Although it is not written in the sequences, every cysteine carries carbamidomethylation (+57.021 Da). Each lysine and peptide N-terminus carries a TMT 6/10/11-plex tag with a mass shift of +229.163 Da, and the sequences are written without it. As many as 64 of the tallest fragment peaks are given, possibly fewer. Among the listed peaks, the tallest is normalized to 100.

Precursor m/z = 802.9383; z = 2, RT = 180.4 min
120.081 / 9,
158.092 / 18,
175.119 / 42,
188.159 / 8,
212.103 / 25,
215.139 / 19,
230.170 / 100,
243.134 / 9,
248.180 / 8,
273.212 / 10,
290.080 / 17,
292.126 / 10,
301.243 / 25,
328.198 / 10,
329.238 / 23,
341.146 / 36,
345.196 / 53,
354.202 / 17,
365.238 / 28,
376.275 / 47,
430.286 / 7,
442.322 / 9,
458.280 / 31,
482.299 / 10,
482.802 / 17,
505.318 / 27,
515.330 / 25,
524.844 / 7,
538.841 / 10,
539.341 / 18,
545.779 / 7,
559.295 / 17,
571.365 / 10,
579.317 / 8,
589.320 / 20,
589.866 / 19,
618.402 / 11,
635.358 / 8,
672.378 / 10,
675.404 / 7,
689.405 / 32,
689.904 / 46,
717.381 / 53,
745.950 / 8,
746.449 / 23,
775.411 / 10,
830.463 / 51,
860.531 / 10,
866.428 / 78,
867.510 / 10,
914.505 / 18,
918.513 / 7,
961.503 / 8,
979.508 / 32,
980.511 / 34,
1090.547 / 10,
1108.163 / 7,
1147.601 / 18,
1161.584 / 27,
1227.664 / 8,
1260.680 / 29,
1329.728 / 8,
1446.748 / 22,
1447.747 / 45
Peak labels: 175.119 y1 | 515.330 y5 | 775.411 y7 | 1147.601 y10 | 1260.680 y11 | 345.196 b1 | 458.280 b2 | 589.320 b3 | 717.381 b4 | 830.463 b5 | 961.503 b6 | 1090.547 b7 | 1161.584 b8 | 158.092 y1-NH3 | 328.198 y3-NH3 | 430.286 a2 | 230.170 intact tag
Best match: DLMQIMEAVLGR
P(correct): 0.99
Modified residues: only the fixed ones
Elemental formula: C66[13C]4H122N17[15N]O20S2
Calculated mass: 1603.8629 Da
Explained intensity: 37%
Cleavages seen: 9 of 11
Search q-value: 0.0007
From protein: Villin-like protein (VILL, O15195)
Observed mass: 1603.862 Da
Termini: one end was not made by the enzyme

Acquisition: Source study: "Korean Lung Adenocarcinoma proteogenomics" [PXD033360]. Sample: Homo sapiens. Digested with trypsin. How were the spectra acquired? On Q Exactive, using HCD.